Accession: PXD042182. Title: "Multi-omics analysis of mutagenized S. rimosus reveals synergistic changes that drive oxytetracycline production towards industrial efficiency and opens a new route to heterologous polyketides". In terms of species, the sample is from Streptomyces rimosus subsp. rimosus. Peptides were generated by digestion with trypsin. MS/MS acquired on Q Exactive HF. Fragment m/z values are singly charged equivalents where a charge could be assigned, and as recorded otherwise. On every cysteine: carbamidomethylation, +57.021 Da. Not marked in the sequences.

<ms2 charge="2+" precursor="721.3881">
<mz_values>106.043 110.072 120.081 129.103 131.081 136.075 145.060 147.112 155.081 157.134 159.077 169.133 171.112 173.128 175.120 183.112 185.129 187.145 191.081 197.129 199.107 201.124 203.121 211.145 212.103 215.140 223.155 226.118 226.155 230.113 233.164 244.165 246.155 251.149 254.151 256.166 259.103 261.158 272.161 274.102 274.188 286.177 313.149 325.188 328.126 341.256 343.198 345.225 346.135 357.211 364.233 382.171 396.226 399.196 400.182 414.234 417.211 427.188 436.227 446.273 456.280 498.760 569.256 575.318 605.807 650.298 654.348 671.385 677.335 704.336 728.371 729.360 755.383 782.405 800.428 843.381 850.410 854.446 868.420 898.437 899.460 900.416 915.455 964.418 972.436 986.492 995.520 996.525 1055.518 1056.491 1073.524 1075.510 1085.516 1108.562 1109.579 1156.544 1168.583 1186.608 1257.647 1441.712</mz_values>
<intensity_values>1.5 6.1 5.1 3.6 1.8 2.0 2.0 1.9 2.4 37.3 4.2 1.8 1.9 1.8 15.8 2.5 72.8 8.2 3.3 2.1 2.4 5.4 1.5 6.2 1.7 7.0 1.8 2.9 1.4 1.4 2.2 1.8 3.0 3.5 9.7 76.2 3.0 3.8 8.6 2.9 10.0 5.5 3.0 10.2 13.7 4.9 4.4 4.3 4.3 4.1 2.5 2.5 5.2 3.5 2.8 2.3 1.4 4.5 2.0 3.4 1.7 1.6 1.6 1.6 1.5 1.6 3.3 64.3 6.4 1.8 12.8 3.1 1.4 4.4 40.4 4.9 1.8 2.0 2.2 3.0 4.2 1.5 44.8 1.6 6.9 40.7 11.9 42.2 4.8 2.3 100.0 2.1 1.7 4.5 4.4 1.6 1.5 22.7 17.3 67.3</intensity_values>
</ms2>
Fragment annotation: y1 +R at 175.120; y2 +V at 274.188; y3 +A at 345.225; y4 +T at 446.273; y6 +PQ at 671.385; y7 +E at 800.428; y8 +D at 915.455; y9 +A at 986.492; y10 +S at 1073.524; y11 +L at 1186.608; y12 +A at 1257.647; b2 +AL at 185.129; b3 +A at 256.166; b5 +LS at 456.280; b12 at 1168.583; y8-NH3 at 898.437; y10-H2O at 1055.518; y10-NH3 at 1056.491; a2 at 157.134; SA-CO internal at 131.081; SA internal at 159.077; AV internal at 171.112; LS-CO internal at 173.128; LS-H2O internal at 183.112; LS internal at 201.124; QT-H2O internal at 212.103; PQ internal at 226.118; QT internal at 230.113; ALS-H2O internal at 254.151; ALS internal at 272.161; SAD internal at 274.102; ALSA internal at 343.198
Peptide: ALALSADEPQTAVR
Confidence in the match: near certain, 99%
Modified residues: none | Theoretical neutral mass: 1440.7573 Da | Precursor error: +3.0 ppm | Explained intensity: 63% | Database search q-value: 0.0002 | Protein: Erythronolide synthase, modules 1 and 2 (eryA4, A0ABY3YT70) | Protein's organism: Streptomyces rimosus | Observed mass: 1440.762 Da | Residues whose order the peaks leave open: A1-L2, P9-Q10